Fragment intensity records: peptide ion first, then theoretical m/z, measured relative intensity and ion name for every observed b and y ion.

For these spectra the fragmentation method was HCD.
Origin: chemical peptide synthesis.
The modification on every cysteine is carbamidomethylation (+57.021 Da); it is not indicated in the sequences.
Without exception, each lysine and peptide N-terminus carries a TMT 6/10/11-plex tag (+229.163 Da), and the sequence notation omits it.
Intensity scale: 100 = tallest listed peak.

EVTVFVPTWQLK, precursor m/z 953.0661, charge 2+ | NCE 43
	359.21=100 b1
	376.28=47 y1
	458.28=55 b2
	489.36=37 y2
	559.33=97 b3
	617.42=19 y3
	658.40=82 b4
	803.50=13 y4
	805.47=72 b5
	904.55=23 y5
	1001.60=30 y6
	1100.67=3 y7
	1102.63=1 b8
	1247.73=2 y8

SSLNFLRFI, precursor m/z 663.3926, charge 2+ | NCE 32
	132.10=1 y1
	279.17=19 y2
	317.20=15 b1
	404.23=9 b2
	435.27=5 y3
	517.32=9 b3
	524.31=100 b7²⁺
	548.36=4 y4
	597.85=24 b8²⁺
	631.36=33 b4
	695.42=4 y5
	778.43=32 b5
	809.47=6 y6
	891.51=12 b6
	922.55=4 y7
	1009.58=10 y8

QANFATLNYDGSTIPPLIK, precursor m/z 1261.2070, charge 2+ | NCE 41
	358.23=55 b1
	376.28=61 y1
	429.27=35 b2
	489.36=34 y2
	543.31=58 b3
	602.44=15 y3
	690.38=43 b4
	699.50=45 y4
	761.41=47 b5
	796.55=100 y5
	862.46=36 b6
	909.63=3 y6
	975.55=11 b7
	1089.59=14 b8
	1252.65=3 b9
	1367.68=3 b10

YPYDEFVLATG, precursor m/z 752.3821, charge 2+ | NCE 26
	177.09=9 y2
	248.12=5 y3
	361.21=1 y4
	393.23=5 b1
	653.35=3 b3
	768.38=9 b4
	897.42=73 b5
	1044.49=99 b6
	1143.56=100 b7
	1256.64=31 b8
	1327.68=8 b9

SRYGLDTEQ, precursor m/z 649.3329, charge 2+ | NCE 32
	147.08=11 y1
	276.12=2 y2
	317.20=1 b1
	377.17=1 y3
	403.74=2 b5²⁺
	461.25=100 b6²⁺
	473.30=3 b2
	511.78=5 b7²⁺
	576.30=43 b8²⁺
	806.47=2 b5
	921.50=12 b6
	981.46=3 y8
	1022.55=3 b7
	1151.59=12 b8

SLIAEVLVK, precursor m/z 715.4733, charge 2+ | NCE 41
	317.20=73 b1
	376.28=73 y1
	430.29=89 b2
	475.34=43 y2
	543.37=63 b3
	588.43=39 y3
	614.41=44 b4
	687.50=23 y4
	743.45=100 b5
	816.54=15 y5
	842.52=54 b6
	887.58=29 y6
	955.60=30 b7
	1000.66=11 y7
	1054.67=9 b8
	1113.74=4 y8

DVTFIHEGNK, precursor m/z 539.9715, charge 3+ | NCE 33
	345.20=6 b1
	376.28=20 y1
	407.22=62 y5²⁺
	444.27=7 b2
	463.77=3 y6²⁺
	471.77=38 b6²⁺
	490.32=12 y2
	536.29=27 b7²⁺
	537.30=4 y7²⁺
	545.31=26 b3
	547.34=100 y3
	564.80=7 b8²⁺
	587.82=1 y8²⁺
	621.82=3 b9²⁺
	637.36=1 y9²⁺
	676.38=77 y4
	692.38=73 b4
	805.47=67 b5
	813.44=19 y5
	926.53=1 y6
	942.52=1 b6

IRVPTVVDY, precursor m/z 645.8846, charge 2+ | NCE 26
	182.08=4 y1
	297.11=8 y2
	396.18=2 y3
	398.77=2 b5²⁺
	448.30=8 b6²⁺
	497.83=24 b7²⁺
	499.36=1 b2
	555.35=100 b8²⁺
	598.42=2 b3
	693.35=2 y6
	796.52=1 b5
	895.59=6 b6
	994.66=7 b7
	1109.69=2 b8

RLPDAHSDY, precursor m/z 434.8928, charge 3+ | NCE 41
	182.08=10 y1
	193.64=5 b1²⁺
	250.18=2 b2²⁺
	297.11=2 y2
	298.71=1 b3²⁺
	356.22=100 b4²⁺
	386.27=4 b1
	391.74=19 b5²⁺
	460.27=4 b6²⁺
	499.36=1 b2
	596.41=1 b3
	711.44=21 b4
	782.47=7 b5